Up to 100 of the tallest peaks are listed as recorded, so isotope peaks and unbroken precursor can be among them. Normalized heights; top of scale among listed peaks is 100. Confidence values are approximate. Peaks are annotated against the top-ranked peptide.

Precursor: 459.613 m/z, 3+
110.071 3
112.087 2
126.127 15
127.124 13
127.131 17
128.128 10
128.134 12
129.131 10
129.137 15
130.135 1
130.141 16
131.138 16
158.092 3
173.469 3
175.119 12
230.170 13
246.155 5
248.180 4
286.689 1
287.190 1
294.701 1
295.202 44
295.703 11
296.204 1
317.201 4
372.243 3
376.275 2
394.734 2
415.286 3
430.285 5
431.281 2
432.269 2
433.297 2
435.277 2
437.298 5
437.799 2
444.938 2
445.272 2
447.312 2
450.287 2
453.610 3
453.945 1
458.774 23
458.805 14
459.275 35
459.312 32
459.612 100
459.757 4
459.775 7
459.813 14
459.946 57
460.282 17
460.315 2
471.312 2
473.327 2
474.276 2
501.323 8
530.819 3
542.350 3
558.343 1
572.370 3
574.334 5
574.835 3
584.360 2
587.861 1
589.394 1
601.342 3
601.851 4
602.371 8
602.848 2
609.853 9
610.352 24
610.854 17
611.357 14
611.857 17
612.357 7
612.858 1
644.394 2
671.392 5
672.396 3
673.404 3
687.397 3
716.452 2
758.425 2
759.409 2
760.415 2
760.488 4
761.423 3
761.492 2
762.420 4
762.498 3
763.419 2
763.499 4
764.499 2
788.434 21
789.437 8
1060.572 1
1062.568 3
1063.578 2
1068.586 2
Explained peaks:
459.612  precursor^3
295.202  y3^2
788.434  b6
127.131  tag reporter
130.141  tag reporter
131.138  tag reporter
129.137  tag reporter
126.127  tag reporter
230.170  tag ion
127.124  tag reporter
128.134  tag reporter
175.119  y1
295.703  y3^2 M+1
129.131  tag reporter
128.128  tag reporter
501.323  b3
789.437  b6 M+1
602.371  b4
430.285  b2
317.201  b1
415.286  internal-GK(+229.16)
687.397  y4-NH3
572.370  y3-NH3
673.404  b5
158.092  y1-NH3
453.610  precursor-H2O^3
530.819  y8^2
584.360  b4-H2O
112.087  immonium R-NH3
474.276  y7^2
473.327  a3
286.689  y3-NH3^2
453.945  precursor-H2O^3 M+1
130.135  tag reporter
589.394  y3
296.204  y3^2 M+2
Match: (+229.16)-SLATADGK(+229.16)R [high, 99%]
Elemental formula: C53[13C]8H107N15[15N]2O18
Calculated monoisotopic mass: 1375.8189 Da
Intensity explained: 49%
Cleavages seen: 7 of 8
Order taken from the database: G7-K8

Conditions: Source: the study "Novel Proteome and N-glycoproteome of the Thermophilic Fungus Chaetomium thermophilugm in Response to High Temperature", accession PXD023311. Derived from Thermochaetoides thermophila. The sample: strain: CGMCC 3.17990; material: mycelium; medium: CCM medium; time: 3 days growth; temperature: 30, 50 and 55 °C mixed in one TMT set; fraction: 14. Proteolysis: trypsin. The mass spectrometer used was Q Exactive Plus, with HCD as the fragmentation method.